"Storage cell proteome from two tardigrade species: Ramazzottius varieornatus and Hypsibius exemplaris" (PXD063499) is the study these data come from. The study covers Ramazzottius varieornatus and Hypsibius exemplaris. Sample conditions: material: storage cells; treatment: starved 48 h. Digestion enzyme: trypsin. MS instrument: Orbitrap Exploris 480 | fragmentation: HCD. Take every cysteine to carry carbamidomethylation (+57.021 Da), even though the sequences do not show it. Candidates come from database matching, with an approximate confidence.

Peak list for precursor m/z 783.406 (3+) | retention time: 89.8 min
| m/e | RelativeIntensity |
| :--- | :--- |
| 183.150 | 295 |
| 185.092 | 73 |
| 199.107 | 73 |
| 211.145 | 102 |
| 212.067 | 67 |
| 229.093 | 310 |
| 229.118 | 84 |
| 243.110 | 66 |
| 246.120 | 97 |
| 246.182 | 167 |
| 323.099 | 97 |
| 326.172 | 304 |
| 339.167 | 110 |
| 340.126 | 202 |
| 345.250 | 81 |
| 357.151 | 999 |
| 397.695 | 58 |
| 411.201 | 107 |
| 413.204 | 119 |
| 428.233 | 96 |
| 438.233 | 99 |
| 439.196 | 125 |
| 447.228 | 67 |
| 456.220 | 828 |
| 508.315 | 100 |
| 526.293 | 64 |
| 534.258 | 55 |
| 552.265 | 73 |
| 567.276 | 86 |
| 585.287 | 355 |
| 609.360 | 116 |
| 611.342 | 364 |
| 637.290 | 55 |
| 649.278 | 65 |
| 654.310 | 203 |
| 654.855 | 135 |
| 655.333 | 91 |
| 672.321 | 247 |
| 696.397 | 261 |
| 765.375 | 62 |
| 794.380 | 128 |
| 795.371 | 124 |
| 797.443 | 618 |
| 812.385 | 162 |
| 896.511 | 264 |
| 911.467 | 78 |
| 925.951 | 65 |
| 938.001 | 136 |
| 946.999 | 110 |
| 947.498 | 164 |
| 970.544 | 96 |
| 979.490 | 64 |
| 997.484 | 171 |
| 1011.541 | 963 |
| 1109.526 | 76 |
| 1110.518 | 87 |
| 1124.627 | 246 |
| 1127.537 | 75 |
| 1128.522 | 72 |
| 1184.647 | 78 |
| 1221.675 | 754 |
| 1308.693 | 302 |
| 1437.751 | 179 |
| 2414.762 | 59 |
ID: NNQVPTGTVESPIDVTSTYVVK, probability 0.99
Explained intensity: 81%
Backbone bonds with an ion: 16 of 21
Protein match: Vitellogenin (RvY_01073-1, A0A1D1UL42)
Taxon: Ramazzottius varieornatus
Neutral mass: 2347.196 Da
Order taken from the database: P5-T8, V21-K22
Interpreted peaks:
m/z 357.151: b3
m/z 1011.541: y9
m/z 456.220: b4
m/z 1221.675: y11
m/z 797.443: y7
m/z 611.342: y11(2+)
m/z 585.287: internal PTGTVE
m/z 229.093: b2
m/z 326.172: internal PID
m/z 1308.693: y12
m/z 183.150: internal PI-CO
m/z 896.511: y8
m/z 696.397: y6
m/z 1124.627: y10
m/z 340.126: b3-NH3
m/z 1437.751: y13
m/z 246.182: y2
m/z 947.498: y18(2+) 13C
m/z 812.385: b8
m/z 938.001: y18-H2O(2+)
m/z 654.855: y12(2+)
m/z 794.380: b8-H2O
m/z 439.196: b4-NH3
m/z 795.371: b8-NH3
m/z 413.204: internal VESP
m/z 609.360: y5
m/z 946.999: y18(2+)
m/z 211.145: internal PI
m/z 508.315: y4
m/z 1110.518: b11-NH3
m/z 229.118: internal VE
m/z 345.250: y3
m/z 911.467: b9
m/z 1109.526: b11-H2O
m/z 1127.537: b11
m/z 185.092: internal SP
m/z 199.107: internal PT
m/z 212.067: b2-NH3
m/z 243.110: internal NQ
m/z 637.290: b6-NH3